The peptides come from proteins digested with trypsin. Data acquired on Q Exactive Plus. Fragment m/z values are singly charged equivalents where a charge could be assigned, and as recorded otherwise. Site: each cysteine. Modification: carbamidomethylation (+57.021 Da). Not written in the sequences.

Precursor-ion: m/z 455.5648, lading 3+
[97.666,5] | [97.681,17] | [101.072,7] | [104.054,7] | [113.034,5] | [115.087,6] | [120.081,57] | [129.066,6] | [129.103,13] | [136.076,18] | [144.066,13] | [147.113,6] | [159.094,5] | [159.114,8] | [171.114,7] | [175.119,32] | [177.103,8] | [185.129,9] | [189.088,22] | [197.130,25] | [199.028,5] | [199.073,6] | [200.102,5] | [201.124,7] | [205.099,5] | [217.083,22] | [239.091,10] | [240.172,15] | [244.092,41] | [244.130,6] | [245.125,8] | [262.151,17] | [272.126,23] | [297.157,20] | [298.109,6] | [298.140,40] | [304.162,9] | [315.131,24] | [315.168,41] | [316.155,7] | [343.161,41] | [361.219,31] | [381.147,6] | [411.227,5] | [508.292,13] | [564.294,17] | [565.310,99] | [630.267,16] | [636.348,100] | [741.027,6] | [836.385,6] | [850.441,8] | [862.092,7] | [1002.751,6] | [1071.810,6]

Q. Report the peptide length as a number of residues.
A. The peptide has 13 residues.

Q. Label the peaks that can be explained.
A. 175.119 is y1 +R, 262.151 is y2 +S, 361.219 is y3 +V, 508.292 is y4 +F, 565.310 is y5 +G, 636.348 is y6 +A, 850.441 is y8 +DV, 217.083 is b2 +DT, 316.155 is b3 +V, 630.267 is b6 +AQD, 245.125 is y2-NH3, 199.073 is b2-H2O, 298.140 is b3-H2O, 189.088 is a2, 129.066 is internal AG, 171.114 is internal VA, 177.103 is internal GF-CO, 200.102 is internal AQ, 201.124 is internal TV, 205.099 is internal GF, 244.092 is internal QD, 315.131 is internal AQD, 343.161 is internal QDV, 101.072 is Imm-Q, 120.081 is Imm-F

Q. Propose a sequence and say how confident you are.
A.
1) DTVAQDVAGFVSR	very strong, 99%